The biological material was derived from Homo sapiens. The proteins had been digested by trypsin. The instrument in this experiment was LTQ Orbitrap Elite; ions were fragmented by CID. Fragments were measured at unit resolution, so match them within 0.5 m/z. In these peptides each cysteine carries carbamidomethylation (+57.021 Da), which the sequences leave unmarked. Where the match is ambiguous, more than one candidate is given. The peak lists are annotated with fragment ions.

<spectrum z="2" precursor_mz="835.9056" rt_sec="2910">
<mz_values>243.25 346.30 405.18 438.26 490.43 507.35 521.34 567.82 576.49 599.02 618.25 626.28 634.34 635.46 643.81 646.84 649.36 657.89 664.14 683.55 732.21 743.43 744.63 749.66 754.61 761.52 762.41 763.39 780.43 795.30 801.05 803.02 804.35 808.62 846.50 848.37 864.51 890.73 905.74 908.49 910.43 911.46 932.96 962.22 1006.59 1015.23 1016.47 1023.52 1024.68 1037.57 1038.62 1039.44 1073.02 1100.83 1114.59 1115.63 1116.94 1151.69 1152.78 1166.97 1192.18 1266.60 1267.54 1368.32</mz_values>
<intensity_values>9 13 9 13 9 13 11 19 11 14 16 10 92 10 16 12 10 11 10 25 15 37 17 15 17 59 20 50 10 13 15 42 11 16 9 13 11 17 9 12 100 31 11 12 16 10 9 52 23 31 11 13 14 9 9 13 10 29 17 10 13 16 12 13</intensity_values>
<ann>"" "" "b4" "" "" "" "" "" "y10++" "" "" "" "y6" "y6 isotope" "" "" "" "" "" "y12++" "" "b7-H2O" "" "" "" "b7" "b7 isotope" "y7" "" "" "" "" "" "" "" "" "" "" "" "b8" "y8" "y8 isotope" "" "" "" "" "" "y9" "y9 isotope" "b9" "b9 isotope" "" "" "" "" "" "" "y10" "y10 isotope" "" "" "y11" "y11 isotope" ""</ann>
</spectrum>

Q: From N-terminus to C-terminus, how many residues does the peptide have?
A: Peptide length = 15 residues.

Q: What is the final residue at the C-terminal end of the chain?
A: K, lysine.

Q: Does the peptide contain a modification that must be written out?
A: None to report.

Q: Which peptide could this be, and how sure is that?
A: SSMVDKIFEGNTNTK
Probability correct: 99%
Other candidates: none close